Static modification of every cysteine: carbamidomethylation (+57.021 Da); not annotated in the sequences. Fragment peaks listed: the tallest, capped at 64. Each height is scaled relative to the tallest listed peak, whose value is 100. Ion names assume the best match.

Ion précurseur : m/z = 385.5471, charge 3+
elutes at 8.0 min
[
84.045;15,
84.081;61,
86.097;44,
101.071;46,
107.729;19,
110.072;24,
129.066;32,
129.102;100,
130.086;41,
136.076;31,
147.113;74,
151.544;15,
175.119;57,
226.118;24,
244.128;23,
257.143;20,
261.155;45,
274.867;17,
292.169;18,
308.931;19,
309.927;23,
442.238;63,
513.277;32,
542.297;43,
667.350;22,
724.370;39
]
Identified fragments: y_1 = 147.11 | y_2 = 261.16 | y_10^2 = 542.30 | b_2 = 129.07 | b_5 = 513.28 | b_5^2 = 257.14 | b_7 = 667.35 | y_1-H2O = 129.10 | y_1-NH3 = 130.09 | y_2-NH3 = 244.13 | a_2 = 101.07 | int GLRD = 442.24 | imm Q-NH3 = 84.05 | imm K-NH3 = 84.08 | imm L/I = 86.10
Best hit: AGLRDPGQVNK, secure, 99%
Mods: none
Explained intensity: 70%
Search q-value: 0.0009
Species: Aspergillus brasiliensis

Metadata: Organism(s): Aspergillus brasiliensis CBS 101740. Proteins were digested with trypsin. What were the spectra measured on? Q Exactive HF.